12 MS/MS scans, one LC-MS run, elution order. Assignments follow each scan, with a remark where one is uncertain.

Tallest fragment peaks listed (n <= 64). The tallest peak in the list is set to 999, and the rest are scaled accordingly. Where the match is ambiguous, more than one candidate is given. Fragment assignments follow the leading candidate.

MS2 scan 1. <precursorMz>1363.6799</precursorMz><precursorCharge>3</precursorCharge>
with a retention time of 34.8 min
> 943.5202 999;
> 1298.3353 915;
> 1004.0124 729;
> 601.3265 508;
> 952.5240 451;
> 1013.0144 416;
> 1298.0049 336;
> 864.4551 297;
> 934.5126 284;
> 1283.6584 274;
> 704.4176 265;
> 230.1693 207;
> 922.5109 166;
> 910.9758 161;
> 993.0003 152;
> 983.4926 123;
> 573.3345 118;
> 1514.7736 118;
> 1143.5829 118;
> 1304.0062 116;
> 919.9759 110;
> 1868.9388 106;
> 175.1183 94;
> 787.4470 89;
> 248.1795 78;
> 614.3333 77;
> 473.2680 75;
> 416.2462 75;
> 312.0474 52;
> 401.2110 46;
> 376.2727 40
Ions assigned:
m/z 175.1183: y1
m/z 401.2110: y3
m/z 614.3333: y5
m/z 704.4176: y10++
m/z 416.2462: b1
m/z 473.2680: b2
m/z 601.3265: b3
m/z 787.4470: y12-H3PO4++
m/z 1868.9388: y14-H2O
m/z 943.5202: y15-H3PO4++
m/z 983.4926: y15-H2O++
m/z 864.4551: b6-H3PO4
m/z 910.9758: b15-H3PO4++
m/z 1004.0124: b17-H3PO4++
m/z 573.3345: a3
m/z 230.1693: whole tag
Sequence: (tmt)-WGQPPS(ph)PTPVPRPPDADPNTPS(ph)PK(tmt)PLEGRPER as its M+1 isotope
ID confidence: 0.55
Alternative assignments: (tmt)-WGQPPSPT(ph)PVPRPPDADPNTPS(ph)PK(tmt)PLEGRPER as its M+1 isotope 0.15; (tmt)-WGQPPS(ph)PTPVPRPPDADPNT(ph)PSPK(tmt)PLEGRPER as its M+1 isotope 0.10
Too few site-determining ions to place the modification firmly.
Observed mass: 4088.018 Da (M+1 peak)

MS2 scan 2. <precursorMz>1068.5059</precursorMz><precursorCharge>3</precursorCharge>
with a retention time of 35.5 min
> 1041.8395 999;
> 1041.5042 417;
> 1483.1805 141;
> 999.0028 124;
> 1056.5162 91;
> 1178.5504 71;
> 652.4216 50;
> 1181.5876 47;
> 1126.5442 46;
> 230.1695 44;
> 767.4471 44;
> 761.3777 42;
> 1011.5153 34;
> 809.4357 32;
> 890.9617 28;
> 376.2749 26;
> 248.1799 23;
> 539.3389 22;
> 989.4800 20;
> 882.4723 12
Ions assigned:
m/z 376.2749: y1
m/z 539.3389: y2
m/z 652.4216: y3
m/z 767.4471: y4
m/z 882.4723: y5
m/z 1011.5153: y6
m/z 1126.5442: y7
m/z 761.3777: b4
m/z 809.4357: b9++
m/z 890.9617: b10++
m/z 230.1695: whole tag
Sequence: (tmt)-ERMDEEQK(tmt)LYT(ph)DDEDDIYK(tmt) as its M+1 isotope
ID confidence: 0.70
Alternative assignments: (tmt)-ERMDEEQK(tmt)LY(ph)TDDEDDIYK(tmt) as its M+1 isotope 0.20
Too few site-determining ions to place the modification firmly.
Observed mass: 3202.496 Da (M+1 peak)

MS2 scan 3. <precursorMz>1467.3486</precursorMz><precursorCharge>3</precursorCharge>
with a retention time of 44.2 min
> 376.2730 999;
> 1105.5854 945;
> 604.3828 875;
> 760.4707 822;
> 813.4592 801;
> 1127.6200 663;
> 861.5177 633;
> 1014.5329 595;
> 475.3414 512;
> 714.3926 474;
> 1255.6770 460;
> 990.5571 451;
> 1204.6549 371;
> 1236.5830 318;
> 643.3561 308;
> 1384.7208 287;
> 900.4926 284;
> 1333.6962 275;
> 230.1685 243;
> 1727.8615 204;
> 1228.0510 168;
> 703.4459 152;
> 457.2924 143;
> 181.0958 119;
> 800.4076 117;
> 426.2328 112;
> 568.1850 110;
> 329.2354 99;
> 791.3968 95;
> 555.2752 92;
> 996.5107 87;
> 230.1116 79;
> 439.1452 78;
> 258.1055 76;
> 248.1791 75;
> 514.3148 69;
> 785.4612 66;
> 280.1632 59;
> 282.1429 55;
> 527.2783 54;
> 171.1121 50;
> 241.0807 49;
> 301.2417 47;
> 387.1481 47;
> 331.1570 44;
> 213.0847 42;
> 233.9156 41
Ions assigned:
m/z 376.2730: y1
m/z 475.3414: y2
m/z 604.3828: y3
m/z 703.4459: y4
m/z 760.4707: y5
m/z 861.5177: y6
m/z 990.5571: y7
m/z 1105.5854: y8
m/z 1204.6549: y9
m/z 1333.6962: y10
m/z 329.2354: b1
m/z 457.2924: b2
m/z 514.3148: b3
m/z 643.3561: b4
m/z 714.3926: b5
m/z 813.4592: b6
m/z 900.4926: b7
m/z 1014.5329: b8
m/z 1127.6200: b9
m/z 1255.6770: b10
m/z 1384.7208: b11
m/z 1727.8615: b14
m/z 301.2417: a1
m/z 785.4612: a6
m/z 171.1121: AV internal
m/z 230.1116: TQ internal
m/z 258.1055: QE internal
m/z 387.1481: QEE internal
m/z 426.2328: PTVQ internal
m/z 555.2752: PTVQE internal
m/z 230.1685: whole tag
Sequence: (tmt)-VQGEAVSNIQENTQT(ph)PTVQEESEEEEVDETGVEVK(tmt) as its M+1 isotope
ID confidence: 0.35
Alternative assignments: (tmt)-VQGEAVSNIQENTQTPTVQEES(ph)EEEEVDETGVEVK(tmt) as its M+1 isotope 0.30; (tmt)-VQGEAVSNIQENTQTPT(ph)VQEESEEEEVDETGVEVK(tmt) as its M+1 isotope 0.15; (tmt)-VQGEAVSNIQENTQT(ph)PTVQ(deam)EESEEEEVDETGVEVK(tmt) 0.10
Observed mass: 4399.024 Da (M+1 peak)

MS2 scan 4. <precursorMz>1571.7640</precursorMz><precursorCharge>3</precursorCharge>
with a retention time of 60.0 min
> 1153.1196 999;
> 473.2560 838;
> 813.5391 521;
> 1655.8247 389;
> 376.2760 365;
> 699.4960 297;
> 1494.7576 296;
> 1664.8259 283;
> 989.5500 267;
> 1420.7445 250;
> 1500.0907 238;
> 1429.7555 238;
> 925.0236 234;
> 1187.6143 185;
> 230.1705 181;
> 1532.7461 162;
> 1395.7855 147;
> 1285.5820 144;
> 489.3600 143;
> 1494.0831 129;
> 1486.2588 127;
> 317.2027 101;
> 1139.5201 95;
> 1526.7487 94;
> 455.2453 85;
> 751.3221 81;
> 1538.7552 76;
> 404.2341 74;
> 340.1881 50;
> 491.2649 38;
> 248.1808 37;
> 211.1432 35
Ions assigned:
m/z 376.2760: y1
m/z 489.3600: y2
m/z 699.4960: y4
m/z 813.5391: y5
m/z 1395.7855: y11
m/z 925.0236: y15++
m/z 989.5500: y16++
m/z 1153.1196: y19++
m/z 317.2027: b1
m/z 404.2341: b2
m/z 1285.5820: b10
m/z 473.2560: b3-H3PO4
m/z 751.3221: b5-H2O
m/z 1139.5201: b9-H2O
m/z 1187.6143: b10-H3PO4
m/z 211.1432: PI internal
m/z 340.1881: PIE internal
m/z 230.1705: whole tag
Sequence: (tmt)-SSS(ph)PTSSLTQPIEMPTLSSS(ph)PTEERPTVGPGQQDNPLLK(tmt) as its M+1 isotope
ID confidence: 0.60
Alternative assignments: (tmt)-SSS(ph)PTSSLTQPIEMPTLS(ph)SSPTEERPTVGPGQQDNPLLK(tmt) as its M+1 isotope 0.05
Too few site-determining ions to place the modification firmly.
Observed mass: 4712.270 Da (M+1 peak)

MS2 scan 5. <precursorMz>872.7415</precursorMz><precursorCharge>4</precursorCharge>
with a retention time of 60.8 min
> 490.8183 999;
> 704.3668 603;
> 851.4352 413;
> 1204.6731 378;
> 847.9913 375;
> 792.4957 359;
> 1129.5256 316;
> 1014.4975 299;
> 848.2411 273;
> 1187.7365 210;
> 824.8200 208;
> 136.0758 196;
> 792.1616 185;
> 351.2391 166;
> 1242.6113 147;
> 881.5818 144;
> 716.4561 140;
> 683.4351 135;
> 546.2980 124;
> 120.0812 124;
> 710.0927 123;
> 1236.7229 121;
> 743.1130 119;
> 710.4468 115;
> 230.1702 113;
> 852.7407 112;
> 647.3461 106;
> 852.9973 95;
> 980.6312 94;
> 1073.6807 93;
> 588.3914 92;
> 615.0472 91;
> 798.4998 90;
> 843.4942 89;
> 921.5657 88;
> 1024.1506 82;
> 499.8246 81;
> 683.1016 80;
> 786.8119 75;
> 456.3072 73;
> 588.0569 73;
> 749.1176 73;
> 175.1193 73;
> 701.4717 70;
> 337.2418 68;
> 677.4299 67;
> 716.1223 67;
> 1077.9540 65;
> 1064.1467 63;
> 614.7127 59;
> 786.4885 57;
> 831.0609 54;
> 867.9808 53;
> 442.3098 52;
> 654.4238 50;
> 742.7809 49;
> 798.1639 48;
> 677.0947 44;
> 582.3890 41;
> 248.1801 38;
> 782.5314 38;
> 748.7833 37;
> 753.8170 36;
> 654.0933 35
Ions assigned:
m/z 175.1193: y1
m/z 546.2980: y5
m/z 647.3461: y6
m/z 704.3668: y7
m/z 851.4352: y8
m/z 1014.4975: y9
m/z 1129.5256: y10
m/z 1242.6113: y11
m/z 1204.6731: y20++
m/z 701.4717: b2
m/z 351.2391: b2++
m/z 456.3072: b4++
m/z 748.7833: b14+++
m/z 1236.7229: b16++
m/z 824.8200: b16+++
m/z 980.6312: b5-H3PO4
m/z 490.8183: b5-H3PO4++
m/z 831.0609: b9-H3PO4++
m/z 881.5818: b10-H3PO4++
m/z 921.5657: b10-H2O++
m/z 1024.1506: b13-H3PO4++
m/z 1073.6807: b14-H3PO4++
m/z 1187.7365: b16-H3PO4++
m/z 867.9808: p-NH3++++
m/z 782.5314: PIK(tmt)LT internal
m/z 120.0812: F immonium
m/z 136.0758: Y immonium
m/z 230.1702: whole tag
m/z 749.1176: b14+++ M+1
Sequence: (tmt)-NK(tmt)PLS(ph)PIK(tmt)LTPTSVLDYFGTGSVQR as its M+2 isotope
ID confidence: 0.99
Modified residues: a TMT 6/10/11-plex tag on the N-terminus, a TMT 6/10/11-plex tag on K2, phosphorylation on S5 and a TMT 6/10/11-plex tag on K8
Observed mass: 3486.937 Da (M+2 peak)

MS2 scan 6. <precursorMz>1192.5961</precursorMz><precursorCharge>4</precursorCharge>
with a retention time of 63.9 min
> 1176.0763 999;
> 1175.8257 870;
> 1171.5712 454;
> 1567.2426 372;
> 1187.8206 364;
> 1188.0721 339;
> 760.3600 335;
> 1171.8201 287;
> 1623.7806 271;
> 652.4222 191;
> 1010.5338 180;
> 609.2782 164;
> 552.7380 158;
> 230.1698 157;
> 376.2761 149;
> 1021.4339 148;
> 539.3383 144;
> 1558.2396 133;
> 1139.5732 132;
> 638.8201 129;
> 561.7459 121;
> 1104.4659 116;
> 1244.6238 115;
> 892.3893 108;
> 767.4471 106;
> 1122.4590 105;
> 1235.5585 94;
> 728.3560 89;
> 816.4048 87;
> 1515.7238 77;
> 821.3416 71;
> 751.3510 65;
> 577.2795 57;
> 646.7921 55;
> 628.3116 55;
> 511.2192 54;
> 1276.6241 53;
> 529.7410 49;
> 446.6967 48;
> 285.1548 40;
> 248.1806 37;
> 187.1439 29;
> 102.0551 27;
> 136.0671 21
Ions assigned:
m/z 376.2761: y1
m/z 539.3383: y2
m/z 652.4222: y3
m/z 767.4471: y4
m/z 1010.5338: y6
m/z 1139.5732: y7
m/z 1276.6241: y8
m/z 638.8201: y8++
m/z 816.4048: y11++
m/z 577.2795: b3
m/z 821.3416: b5
m/z 892.3893: b6
m/z 1021.4339: b7
m/z 1235.5585: b9
m/z 751.3510: y10-NH3++
m/z 628.3116: b4-CH4SO
m/z 1104.4659: b8-H2O
m/z 1171.5712: b9-CH4SO
m/z 1187.8206: p-NH3++++
m/z 285.1548: IGN internal
m/z 102.0551: E immonium
m/z 230.1698: whole tag
m/z 1188.0721: p-NH3++++ M+1
Sequence: (tmt)-M(ox)AEDEAETIGNLIEEC(cam)GGLEK(tmt)IEQLQNHENEDIYK(tmt) as its M+2 isotope
ID confidence: 0.80
Observed mass: 4766.355 Da (M+2 peak)

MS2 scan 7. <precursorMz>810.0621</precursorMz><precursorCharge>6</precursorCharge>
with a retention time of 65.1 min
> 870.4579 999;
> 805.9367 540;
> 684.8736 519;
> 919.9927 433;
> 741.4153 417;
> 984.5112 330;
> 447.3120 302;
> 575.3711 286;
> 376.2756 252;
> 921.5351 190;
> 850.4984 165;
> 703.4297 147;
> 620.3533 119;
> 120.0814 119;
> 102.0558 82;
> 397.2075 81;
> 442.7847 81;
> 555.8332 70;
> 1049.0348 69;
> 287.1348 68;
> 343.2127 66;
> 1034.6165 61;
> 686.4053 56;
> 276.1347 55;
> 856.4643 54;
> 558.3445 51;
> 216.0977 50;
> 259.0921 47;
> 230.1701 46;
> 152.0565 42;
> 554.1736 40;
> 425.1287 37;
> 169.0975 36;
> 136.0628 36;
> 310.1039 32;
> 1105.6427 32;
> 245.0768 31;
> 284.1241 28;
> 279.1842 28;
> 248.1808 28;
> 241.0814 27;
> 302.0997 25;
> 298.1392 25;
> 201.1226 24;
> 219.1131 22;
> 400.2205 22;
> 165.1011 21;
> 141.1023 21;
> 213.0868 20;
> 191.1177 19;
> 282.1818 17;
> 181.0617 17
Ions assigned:
m/z 376.2756: y1
m/z 447.3120: y2
m/z 575.3711: y3
m/z 703.4297: y4
m/z 850.4984: y5
m/z 921.5351: y6
m/z 1034.6165: y7
m/z 442.7847: b4++
m/z 555.8332: b6++
m/z 620.3533: b7++
m/z 684.8736: b8++
m/z 741.4153: b9++
m/z 805.9367: b10++
m/z 870.4579: b11++
m/z 919.9927: b12++
m/z 984.5112: b13++
m/z 1049.0348: b14++
m/z 558.3445: y3-NH3
m/z 686.4053: y4-NH3
m/z 141.1023: AP-CO internal
m/z 169.0975: AP internal
m/z 191.1177: AF-CO internal
m/z 201.1226: SL internal
m/z 213.0868: DP internal
m/z 219.1131: AF internal
m/z 241.0814: EE-H2O internal
m/z 245.0768: ED internal
m/z 259.0921: EE internal
m/z 276.1347: FQ internal
m/z 282.1818: PAL internal
m/z 284.1241: DPA internal
m/z 298.1392: APE internal
m/z 302.0997: DEG internal
m/z 397.2075: DPAL internal
m/z 102.0558: E immonium
m/z 120.0814: F immonium
m/z 230.1701: whole tag
Sequence: (tmt)-K(tmt)APEPEEEIEEVEESEDEGEDPALDSLS(ph)QAIAFQQAK(tmt) as its M+1 isotope
ID confidence: 0.40
Alternative assignments: (tmt)-K(tmt)APEPEEEIEEVEESEDEGEDPALDS(ph)LSQAIAFQQAK(tmt) as its M+1 isotope 0.35; (tmt)-K(tmt)APEPEEEIEEVEES(ph)EDEGEDPALDSLSQAIAFQQAK(tmt) as its M+1 isotope 0.20
Too few site-determining ions to place the modification firmly.
Observed mass: 4854.329 Da (M+1 peak)

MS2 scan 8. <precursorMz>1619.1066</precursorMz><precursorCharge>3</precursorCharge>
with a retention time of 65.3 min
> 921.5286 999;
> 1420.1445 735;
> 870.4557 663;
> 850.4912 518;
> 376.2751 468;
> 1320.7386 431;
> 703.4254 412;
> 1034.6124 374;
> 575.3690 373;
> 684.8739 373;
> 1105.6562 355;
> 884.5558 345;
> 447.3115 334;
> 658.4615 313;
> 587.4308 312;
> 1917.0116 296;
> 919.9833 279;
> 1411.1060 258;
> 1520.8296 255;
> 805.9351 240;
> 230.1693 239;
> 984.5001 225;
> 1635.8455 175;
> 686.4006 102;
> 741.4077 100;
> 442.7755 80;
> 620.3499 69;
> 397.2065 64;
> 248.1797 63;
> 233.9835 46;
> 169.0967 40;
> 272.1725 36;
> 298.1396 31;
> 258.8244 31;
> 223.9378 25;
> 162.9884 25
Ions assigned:
m/z 376.2751: y1
m/z 447.3115: y2
m/z 575.3690: y3
m/z 703.4254: y4
m/z 850.4912: y5
m/z 921.5286: y6
m/z 1034.6124: y7
m/z 1105.6562: y8
m/z 1320.7386: y10
m/z 587.4308: b1
m/z 658.4615: b2
m/z 884.5558: b4
m/z 442.7755: b4++
m/z 620.3499: b7++
m/z 684.8739: b8++
m/z 741.4077: b9++
m/z 805.9351: b10++
m/z 870.4557: b11++
m/z 919.9833: b12++
m/z 984.5001: b13++
m/z 686.4006: y4-NH3
m/z 169.0967: AP internal
m/z 298.1396: APE internal
m/z 397.2065: DPAL internal
m/z 230.1693: whole tag
Sequence: (tmt)-K(tmt)APEPEEEIEEVEES(ph)EDEGEDPALDSLSQAIAFQQAK(tmt) as its M+1 isotope
ID confidence: 0.50
Alternative assignments: (tmt)-K(tmt)APEPEEEIEEVEESEDEGEDPALDS(ph)LSQAIAFQQAK(tmt) as its M+1 isotope 0.45
Too few site-determining ions to place the modification firmly.
Observed mass: 4854.298 Da (M+1 peak)

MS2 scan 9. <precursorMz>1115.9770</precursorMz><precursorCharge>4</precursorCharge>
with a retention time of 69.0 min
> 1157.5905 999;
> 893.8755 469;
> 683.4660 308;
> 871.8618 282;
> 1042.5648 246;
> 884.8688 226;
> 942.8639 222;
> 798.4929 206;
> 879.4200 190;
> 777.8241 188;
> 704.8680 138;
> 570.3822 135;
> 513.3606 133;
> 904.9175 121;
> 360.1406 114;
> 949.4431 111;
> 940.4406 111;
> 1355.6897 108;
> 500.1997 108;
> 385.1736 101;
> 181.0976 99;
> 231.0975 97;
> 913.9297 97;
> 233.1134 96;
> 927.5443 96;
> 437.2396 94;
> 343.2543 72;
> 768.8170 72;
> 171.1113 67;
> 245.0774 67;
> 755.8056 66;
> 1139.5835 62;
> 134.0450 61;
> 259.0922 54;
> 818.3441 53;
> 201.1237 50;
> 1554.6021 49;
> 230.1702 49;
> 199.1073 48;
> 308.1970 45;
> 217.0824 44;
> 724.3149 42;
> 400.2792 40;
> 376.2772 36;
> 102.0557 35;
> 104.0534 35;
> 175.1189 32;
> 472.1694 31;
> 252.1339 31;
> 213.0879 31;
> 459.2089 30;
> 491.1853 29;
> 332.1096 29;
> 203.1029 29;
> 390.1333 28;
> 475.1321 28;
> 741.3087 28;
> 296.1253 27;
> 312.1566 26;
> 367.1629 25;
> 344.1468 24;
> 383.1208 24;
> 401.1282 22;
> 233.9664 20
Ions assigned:
m/z 134.0450: y1
m/z 233.1134: y2
m/z 942.8639: y16++
m/z 343.2543: b1
m/z 400.2792: b2
m/z 513.3606: b3
m/z 570.3822: b4
m/z 683.4660: b5
m/z 798.4929: b6
m/z 927.5443: b7
m/z 1042.5648: b8
m/z 1157.5905: b9
m/z 1355.6897: b11
m/z 344.1468: y3-H2O
m/z 893.8755: y16-H3PO4++
m/z 1139.5835: b9-H2O
m/z 171.1113: GL internal
m/z 181.0976: PT-H2O internal
m/z 199.1073: PT internal
m/z 201.1237: VT internal
m/z 203.1029: TE-CO internal
m/z 213.0879: DP internal
m/z 217.0824: DT internal
m/z 231.0975: TE internal
m/z 245.0774: DE internal
m/z 259.0922: EE internal
m/z 308.1970: PPL internal
m/z 332.1096: DDT internal
m/z 360.1406: TEE internal
m/z 385.1736: DPTA internal
m/z 390.1333: EEM internal
m/z 437.2396: PPLE internal
m/z 459.2089: VTEE internal
m/z 475.1321: DEDD internal
m/z 500.1997: PTADD internal
m/z 102.0557: E immonium
m/z 104.0534: M immonium
m/z 230.1702: whole tag
Sequence: (tmt)-LGLGIDEDDPTADDTSAAVTEEMPPLEGDDDTS(ph)RMEEVD as its M+1 isotope
ID confidence: 0.60
Alternative assignments: (tmt)-LGLGIDEDDPTADDTSAAVTEEMPPLEGDDDT(ph)SRMEEVD as its M+1 isotope 0.30
Too few site-determining ions to place the modification firmly.
Observed mass: 4459.879 Da (M+1 peak)

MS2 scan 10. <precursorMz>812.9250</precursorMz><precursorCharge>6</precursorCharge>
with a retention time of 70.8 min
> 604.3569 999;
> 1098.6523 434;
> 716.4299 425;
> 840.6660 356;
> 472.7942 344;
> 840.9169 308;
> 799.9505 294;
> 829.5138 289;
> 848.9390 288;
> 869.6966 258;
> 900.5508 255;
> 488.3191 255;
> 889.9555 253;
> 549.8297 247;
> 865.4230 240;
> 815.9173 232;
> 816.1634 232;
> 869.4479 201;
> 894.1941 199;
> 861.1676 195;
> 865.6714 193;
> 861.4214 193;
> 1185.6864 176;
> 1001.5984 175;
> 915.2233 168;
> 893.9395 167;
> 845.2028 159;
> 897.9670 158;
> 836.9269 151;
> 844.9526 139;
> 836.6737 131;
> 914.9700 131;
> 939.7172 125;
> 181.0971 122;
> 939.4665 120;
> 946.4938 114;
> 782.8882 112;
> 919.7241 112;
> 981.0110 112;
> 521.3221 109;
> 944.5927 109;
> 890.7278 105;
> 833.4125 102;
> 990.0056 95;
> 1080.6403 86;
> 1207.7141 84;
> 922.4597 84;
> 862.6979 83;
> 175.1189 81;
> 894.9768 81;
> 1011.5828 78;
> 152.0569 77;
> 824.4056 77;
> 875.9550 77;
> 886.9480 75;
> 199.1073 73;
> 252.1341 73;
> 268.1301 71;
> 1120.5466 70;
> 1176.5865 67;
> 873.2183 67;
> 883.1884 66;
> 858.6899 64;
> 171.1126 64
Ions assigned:
m/z 175.1189: y1
m/z 488.3191: y4
m/z 716.4299: y6
m/z 829.5138: y7
m/z 900.5508: y8
m/z 1001.5984: y9
m/z 1098.6523: y10
m/z 549.8297: y10++
m/z 1185.6864: y11
m/z 472.7942: b4++
m/z 521.3221: b5++
m/z 1080.6403: y10-H2O
m/z 1207.7141: b7-H3PO4
m/z 604.3569: b7-H3PO4++
m/z 848.9390: b11-H3PO4++
Sequence: (tmt)-VK(tmt)EEPPS(ph)PPQS(ph)PRVEEASPGRPSSVDTLLSPTALIDSILR as its M+2 isotope
ID confidence: 0.60
Alternative assignments: (tmt)-VK(tmt)EEPPS(ph)PPQSPRVEEAS(ph)PGRPSSVDTLLSPTALIDSILR as its M+2 isotope 0.15
Too few site-determining ions to place the modification firmly.
Observed mass: 4871.506 Da (M+2 peak)

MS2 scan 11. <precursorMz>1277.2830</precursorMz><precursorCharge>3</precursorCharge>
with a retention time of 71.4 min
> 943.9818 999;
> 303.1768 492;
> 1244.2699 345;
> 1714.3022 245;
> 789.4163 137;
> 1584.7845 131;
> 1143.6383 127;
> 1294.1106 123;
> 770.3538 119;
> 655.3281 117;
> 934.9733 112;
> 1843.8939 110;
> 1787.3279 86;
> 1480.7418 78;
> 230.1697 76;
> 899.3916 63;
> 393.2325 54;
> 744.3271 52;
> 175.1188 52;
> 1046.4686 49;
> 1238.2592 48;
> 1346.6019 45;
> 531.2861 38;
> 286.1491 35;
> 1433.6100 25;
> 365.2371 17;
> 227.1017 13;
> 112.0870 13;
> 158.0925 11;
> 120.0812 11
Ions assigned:
m/z 175.1188: y1
m/z 303.1768: y2
m/z 531.2861: y4
m/z 1143.6383: y10
m/z 789.4163: y13++
m/z 943.9818: y16++
m/z 393.2325: b1
m/z 655.3281: b3
m/z 770.3538: b4
m/z 899.3916: b5
m/z 1046.4686: b6
m/z 1346.6019: b9
m/z 158.0925: y1-NH3
m/z 286.1491: y2-NH3
m/z 934.9733: y16-H2O++
m/z 1480.7418: y26-H3PO4++
m/z 1843.8939: b14-H3PO4
m/z 1294.1106: b20-H3PO4++
m/z 365.2371: a1
m/z 744.3271: PPDRYD internal
m/z 112.0870: R-NH3 immonium
m/z 120.0812: F immonium
m/z 230.1697: whole tag
Sequence: (tmt)-YFDDEFTAQSITIT(ph)PPDRYDSLGLLELDQR as its M+2 isotope
ID confidence: 0.65
Alternative assignments: (tmt)-YFDDEFTAQS(ph)ITITPPDRYDSLGLLELDQR as its M+2 isotope 0.15; (tmt)-YFDDEFTAQSIT(ph)ITPPDRYDSLGLLELDQR as its M+2 isotope 0.05
Too few site-determining ions to place the modification firmly.
Observed mass: 3828.827 Da (M+2 peak)

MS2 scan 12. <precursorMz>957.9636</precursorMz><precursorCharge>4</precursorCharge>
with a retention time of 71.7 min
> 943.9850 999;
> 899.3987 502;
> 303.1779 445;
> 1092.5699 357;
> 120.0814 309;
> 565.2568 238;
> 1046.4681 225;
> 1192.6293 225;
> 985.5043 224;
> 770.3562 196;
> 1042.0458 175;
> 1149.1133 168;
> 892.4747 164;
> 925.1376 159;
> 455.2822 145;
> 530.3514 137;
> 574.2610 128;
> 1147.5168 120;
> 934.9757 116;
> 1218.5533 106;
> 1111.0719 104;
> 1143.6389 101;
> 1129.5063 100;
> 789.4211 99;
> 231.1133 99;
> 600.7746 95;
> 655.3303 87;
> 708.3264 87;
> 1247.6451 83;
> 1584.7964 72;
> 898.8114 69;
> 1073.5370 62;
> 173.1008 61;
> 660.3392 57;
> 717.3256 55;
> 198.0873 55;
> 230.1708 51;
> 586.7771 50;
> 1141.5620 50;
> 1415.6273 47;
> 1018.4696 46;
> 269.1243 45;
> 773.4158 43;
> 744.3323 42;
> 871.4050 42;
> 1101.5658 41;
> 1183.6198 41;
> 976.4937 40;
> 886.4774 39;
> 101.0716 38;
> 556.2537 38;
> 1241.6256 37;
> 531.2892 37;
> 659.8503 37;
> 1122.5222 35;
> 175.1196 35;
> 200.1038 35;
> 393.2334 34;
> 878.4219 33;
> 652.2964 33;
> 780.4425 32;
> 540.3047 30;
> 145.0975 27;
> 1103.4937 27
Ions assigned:
m/z 175.1196: y1
m/z 303.1779: y2
m/z 531.2892: y4
m/z 773.4158: y6
m/z 1143.6389: y10
m/z 789.4211: y13++
m/z 943.9850: y16++
m/z 1141.5620: y19++
m/z 1241.6256: y21++
m/z 393.2334: b1
m/z 540.3047: b2
m/z 655.3303: b3
m/z 770.3562: b4
m/z 899.3987: b5
m/z 1046.4681: b6
m/z 1147.5168: b7
m/z 1218.5533: b8
m/z 934.9757: y16-H2O++
m/z 985.5043: y17-H3PO4++
m/z 1042.0458: y18-H3PO4++
m/z 1092.5699: y19-H3PO4++
m/z 1149.1133: y20-H3PO4++
m/z 1192.6293: y21-H3PO4++
m/z 1129.5063: b7-H2O
m/z 1415.6273: b10-H2O
m/z 871.4050: a5
m/z 1018.4696: a6
m/z 200.1038: AQ internal
m/z 744.3323: PPDRYD internal
m/z 101.0716: Q immonium
m/z 120.0814: F immonium
m/z 230.1708: whole tag
Sequence: (tmt)-YFDDEFTAQSITIT(ph)PPDRYDSLGLLELDQR as its M+1 isotope
ID confidence: 0.99
Modified residues: a TMT 6/10/11-plex tag on the N-terminus and phosphorylation on T14
Observed mass: 3827.825 Da (M+1 peak)

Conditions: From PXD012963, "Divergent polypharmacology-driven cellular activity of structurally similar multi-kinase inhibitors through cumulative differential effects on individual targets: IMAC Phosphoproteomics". The material is from Homo sapiens. The study compares two structurally related multi-kinase inhibitors, foretinib and cabozantinib, in lung cancer cells to explain their different anticancer activity. This dataset holds IMAC phosphoproteomics of H1155 cells treated with either drug or DMSO in duplicate, with all six samples combined in one TMT 6-plex pool and split into fractions. H1155 cells treated 3 h with 1 µM drug or DMSO; TMT 6-plex labelling, basic pH reversed-phase fractionation into 12 fractions, IMAC phosphopeptide enrichment; nano C18 LC, 120 min gradient, Q Exactive Plus data-dependent MS/MS. Enzyme used for proteolysis: trypsin.